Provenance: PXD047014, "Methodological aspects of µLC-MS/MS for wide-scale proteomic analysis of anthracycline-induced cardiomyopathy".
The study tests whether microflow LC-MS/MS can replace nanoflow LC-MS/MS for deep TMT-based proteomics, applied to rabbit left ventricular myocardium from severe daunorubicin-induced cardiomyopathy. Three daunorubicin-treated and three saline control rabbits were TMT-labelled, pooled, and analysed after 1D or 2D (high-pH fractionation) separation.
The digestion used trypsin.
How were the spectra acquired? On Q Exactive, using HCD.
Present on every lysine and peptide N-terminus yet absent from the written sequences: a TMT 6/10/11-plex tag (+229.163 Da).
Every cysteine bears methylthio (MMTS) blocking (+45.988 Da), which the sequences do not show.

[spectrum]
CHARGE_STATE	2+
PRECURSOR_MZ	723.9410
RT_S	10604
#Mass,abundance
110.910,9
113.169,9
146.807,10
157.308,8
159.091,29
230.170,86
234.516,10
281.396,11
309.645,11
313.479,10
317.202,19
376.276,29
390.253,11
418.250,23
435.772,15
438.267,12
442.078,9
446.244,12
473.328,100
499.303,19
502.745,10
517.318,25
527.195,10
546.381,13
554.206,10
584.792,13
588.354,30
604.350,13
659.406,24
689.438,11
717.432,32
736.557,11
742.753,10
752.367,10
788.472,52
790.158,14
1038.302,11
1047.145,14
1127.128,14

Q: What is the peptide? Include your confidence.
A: STVSLAWPK
Match probability: 0.99

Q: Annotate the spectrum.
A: {"y2+": 473.328, "tag ion": 230.170, "b6+": 788.472, "b5+": 717.432, "Imm-W": 159.091, "y1+": 376.276, "b3+": 517.318, "y3+": 659.406, "b2+": 418.250, "b1+": 317.202, "b3-H2O+": 499.303, "b4+": 604.350, "a2+": 390.253, "a5+": 689.438}

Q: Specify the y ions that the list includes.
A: y1, y2 and y3.